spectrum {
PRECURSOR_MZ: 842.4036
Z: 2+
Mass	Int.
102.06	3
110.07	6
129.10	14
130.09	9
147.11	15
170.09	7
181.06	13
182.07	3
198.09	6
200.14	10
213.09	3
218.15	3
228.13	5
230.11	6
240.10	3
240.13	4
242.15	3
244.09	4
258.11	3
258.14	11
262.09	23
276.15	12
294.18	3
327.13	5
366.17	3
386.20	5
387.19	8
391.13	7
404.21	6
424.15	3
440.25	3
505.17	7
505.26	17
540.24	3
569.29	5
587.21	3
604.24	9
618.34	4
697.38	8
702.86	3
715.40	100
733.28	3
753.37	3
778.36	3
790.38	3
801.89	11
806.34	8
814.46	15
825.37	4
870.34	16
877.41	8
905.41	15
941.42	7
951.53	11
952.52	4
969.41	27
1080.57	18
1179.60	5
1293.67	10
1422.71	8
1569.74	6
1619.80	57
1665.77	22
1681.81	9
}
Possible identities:
  NM(+15.99)ENVEHVPLTQEK [confident, 99%]
Cleavages seen: 13 of 13; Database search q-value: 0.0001; Protein's organism: Danio rerio; Stretches of unproven order: none
Assignments: imm(E) = 102.06 | imm(H) = 110.07 | y1-H2O = 129.10 | y1-NH3 = 130.09 | y1 = 147.11 | b2-CH4SO = 198.09 | TQ internal = 230.11 | QE-H2O internal = 240.10 | EN internal = 244.09 | QE internal = 258.11 | y2-H2O = 258.14 | b2 = 262.09 | y2 = 276.15 | b3-CH4SO = 327.13 | VEH internal = 366.17 | y3-H2O = 386.20 | y3-NH3 = 387.19 | b3 = 391.13 | y3 = 404.21 | PLTQ internal = 440.25 | b4 = 505.17 | y4 = 505.26 | b5-CH4SO = 540.24 | PLTQE internal = 569.29 | b5-NH3 = 587.21 | b5 = 604.24 | y5 = 618.34 | y6-H2O = 697.38 | y12-H2O 2+ = 702.86 | y6 = 715.40 | b6 = 733.28 | b7-CH4SO = 806.34 | y7 = 814.46 | b7 = 870.34 | b8-CH4SO = 905.41 | a8 = 941.42 | b8 = 969.41 | y9 = 1080.57 | y11 = 1293.67 | y12 = 1422.71 | y13 = 1569.74

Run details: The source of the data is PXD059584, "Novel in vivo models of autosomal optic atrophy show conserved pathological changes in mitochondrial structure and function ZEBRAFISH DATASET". Organism(s): Danio rerio. Recorded for this sample: material: larval heads. Enzyme used for proteolysis: trypsin. Data acquired on Q Exactive. The software merged each recognised isotope cluster into one peak at charge 1.